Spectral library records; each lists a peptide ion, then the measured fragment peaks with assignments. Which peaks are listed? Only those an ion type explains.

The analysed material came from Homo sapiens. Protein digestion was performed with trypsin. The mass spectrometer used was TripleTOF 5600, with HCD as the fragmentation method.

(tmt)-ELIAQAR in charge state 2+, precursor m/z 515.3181
[
112.087=4.5% (immonium R-NH3)
158.092=19.0% (y1-NH3)
175.119=41.6% (y1)
229.130=9.8% (y2-NH3)
230.170=100.0% (intact tag)
246.156=3.7% (y2)
331.219=12.3% (a1)
359.214=26.4% (b1)
428.227=4.5% (y4-NH3)
444.302=5.1% (a2)
445.253=7.5% (y4)
472.299=38.2% (b2)
506.313=3.0% (p-H2O++)
557.387=4.6% (a3)
558.339=4.8% (y5)
585.382=32.3% (b3)
656.419=21.2% (b4)
671.419=16.4% (y6)
784.477=12.5% (b5)
]
Est. probability: 0.99

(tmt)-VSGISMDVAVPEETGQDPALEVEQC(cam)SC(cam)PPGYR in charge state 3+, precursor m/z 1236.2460
[
136.076=2.9% (immonium Y)
141.102=4.5% (int. PA-CO)
158.092=2.6% (y1-NH3)
169.096=9.7% (int. PA)
175.118=9.8% (y1)
185.092=2.4% (int. DP-CO)
199.107=9.0% (int. PE-CO)
213.087=4.5% (int. DP)
227.102=17.8% (int. PE)
230.170=16.1% (intact tag)
240.098=2.4% (int. EQ-H2O)
243.133=2.4% (int. LE)
244.093=2.9% (int. QD)
247.073=1.8% (int. MD)
252.133=2.9% (int. PPG)
258.108=2.8% (int. EQ)
282.180=6.1% (int. PAL)
284.123=4.7% (int. DPA)
287.135=2.8% (int. TGQ)
301.113=2.9% (int. GQD)
301.244=7.4% (a1)
318.146=4.1% (int. PGY)
329.237=13.1% (b1)
334.107=5.7% (int. SMD)
356.144=15.1% (int. PEE)
402.163=4.1% (int. TGQD)
411.224=6.3% (int. PALE)
415.198=3.2% (int. PPGY)
416.271=7.6% (b2)
457.194=2.7% (int. PEET)
473.293=15.5% (b3)
475.228=9.2% (y4-NH3)
492.256=8.6% (y4)
558.381=11.8% (a4)
572.283=19.6% (y5-NH3)
586.375=23.4% (b4)
589.308=38.9% (y5)
642.268=4.7% (int. PEETGQ)
655.395=5.9% (b5-H2O)
673.407=16.9% (b5)
749.341=6.3% (y6)
804.450=7.4% (b6)
836.371=7.1% (y7)
901.461=3.8% (b7-H2O)
919.474=100.0% (b7)
996.403=7.7% (y8)
1018.542=33.2% (b8)
1061.587=3.9% (a9)
1089.579=46.0% (b9)
1124.456=11.0% (y9)
1188.646=14.9% (b10)
1253.500=10.9% (y10)
1352.567=8.4% (y11)
1481.620=6.9% (y12)
1762.790=10.7% (y15)
]
Est. probability: 0.99

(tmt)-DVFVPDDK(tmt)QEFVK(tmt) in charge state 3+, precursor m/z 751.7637
[
120.081=11.7% (immonium F)
213.087=2.0% (int. PD)
219.149=5.7% (int. VF-CO)
230.170=100.0% (intact tag)
247.144=3.8% (int. VF)
328.115=4.1% (int. PDD)
344.197=2.0% (int. FVP)
345.197=60.8% (b1)
376.276=29.0% (y1)
416.271=21.8% (a2)
444.266=45.0% (b2)
475.344=7.5% (y2)
486.323=2.9% (int. K(tmt)Q)
563.338=16.8% (a3)
591.333=54.8% (b3)
615.366=3.2% (int. K(tmt)QE)
618.888=7.9% (y6++)
622.411=10.2% (y3)
662.406=8.9% (a4)
676.402=4.4% (y7++)
685.374=2.6% (int. PDDK(tmt))
690.401=21.2% (b4)
733.444=2.0% (y4-H2O)
782.440=5.0% (y9++)
813.433=2.8% (int. PDDK(tmt)Q)
816.440=2.4% (b10++)
862.485=2.7% (y5-NH3)
879.509=4.1% (y5)
902.476=3.8% (b6)
942.467=6.5% (int. PDDK(tmt)QE)
1017.503=4.8% (b7)
]
Est. probability: 0.99

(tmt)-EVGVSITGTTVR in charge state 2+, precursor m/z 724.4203
[
158.092=8.7% (y1-NH3)
175.119=40.2% (y1)
230.170=100.0% (intact tag)
257.160=4.0% (y2-NH3)
274.188=3.9% (y2)
331.219=21.6% (a1)
359.214=33.0% (b1)
375.236=2.6% (y3)
430.286=3.5% (a2)
458.279=9.9% (b2)
459.265=3.2% (y4-NH3)
515.304=15.3% (b3)
533.308=3.2% (y5)
586.380=4.2% (a4)
614.373=16.1% (b4)
634.359=4.7% (y6)
673.413=4.1% (a5)
683.394=7.6% (b5-H2O)
701.408=25.8% (b5)
715.414=2.6% (p-H2O++)
747.441=4.7% (y7)
786.495=3.0% (a6)
796.480=4.2% (b6-H2O)
814.498=6.5% (b6)
834.473=7.3% (y8)
915.541=3.5% (b7)
972.568=3.9% (b8)
990.564=9.5% (y10)
1073.600=2.8% (b9)
1089.631=12.1% (y11)
]
Est. probability: 0.99